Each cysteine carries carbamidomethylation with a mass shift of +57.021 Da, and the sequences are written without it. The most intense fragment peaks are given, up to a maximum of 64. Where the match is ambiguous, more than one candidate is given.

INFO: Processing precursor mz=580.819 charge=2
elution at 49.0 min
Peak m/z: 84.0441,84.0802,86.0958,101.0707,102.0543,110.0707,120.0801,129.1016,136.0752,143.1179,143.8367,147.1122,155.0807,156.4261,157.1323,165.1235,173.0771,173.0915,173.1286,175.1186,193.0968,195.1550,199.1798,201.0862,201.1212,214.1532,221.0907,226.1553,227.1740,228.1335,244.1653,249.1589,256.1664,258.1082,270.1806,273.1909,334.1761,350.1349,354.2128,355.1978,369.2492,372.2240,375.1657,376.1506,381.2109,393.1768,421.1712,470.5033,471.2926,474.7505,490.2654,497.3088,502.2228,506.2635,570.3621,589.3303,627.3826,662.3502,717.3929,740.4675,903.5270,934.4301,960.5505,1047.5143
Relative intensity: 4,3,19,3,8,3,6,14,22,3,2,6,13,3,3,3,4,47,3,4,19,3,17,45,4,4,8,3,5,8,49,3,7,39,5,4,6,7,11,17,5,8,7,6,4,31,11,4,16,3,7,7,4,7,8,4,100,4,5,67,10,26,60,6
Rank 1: AEGYLGVVQPK
Posterior probability: 99%
Chemical formula: C53H85N13O16; Calculated mass: 1159.6237 Da; Share of listed intensity explained: 79%; Bond coverage: 9 of 10; From protein: Uncharacterized protein (TGME49_320760, A0A125YND7); Location: 204-214; Organism: Toxoplasma gondii; Measured neutral mass: 1159.623 Da; Residues the ladder does not order: A1-E2
Fragment annotation:
- y6, 627.3826
- y7, 740.4675
- y9, 960.5505
- y2, 244.1653
- a2, 173.0915
- b2, 201.0862
- b3, 258.1082
- a4, 393.1768
- imm(Y), 136.0752
- imm(L/I), 86.0958
- internal GY-CO, 193.0968
- y3-NH3, 355.1978
- y4, 471.2926
- y1-H2O, 129.1016
- y3-H2O, 354.2128
- b4, 421.1712
- y8, 903.5270
- y5, 570.3621
- y3, 372.2240
- internal VQ, 228.1335
- imm(E), 102.0543
- internal GY, 221.0907
- internal EGY, 350.1349
- internal GVV, 256.1664
- internal GYL, 334.1761
- y1, 147.1122
- internal LGV, 270.1806
- internal LGVV, 369.2492
- imm(E-H2O), 84.0441
- y2-H2O, 226.1553
- imm(K-NH3), 84.0802
- imm(Q), 101.0707

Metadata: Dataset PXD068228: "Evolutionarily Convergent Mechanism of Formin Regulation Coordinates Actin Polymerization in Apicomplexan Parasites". The sample was obtained from Toxoplasma gondii ME49. Recorded for this sample: strain: ME49; extract: in-gel tryptic digest. Peptides were produced with trypsin as the protease. Run on Orbitrap Eclipse.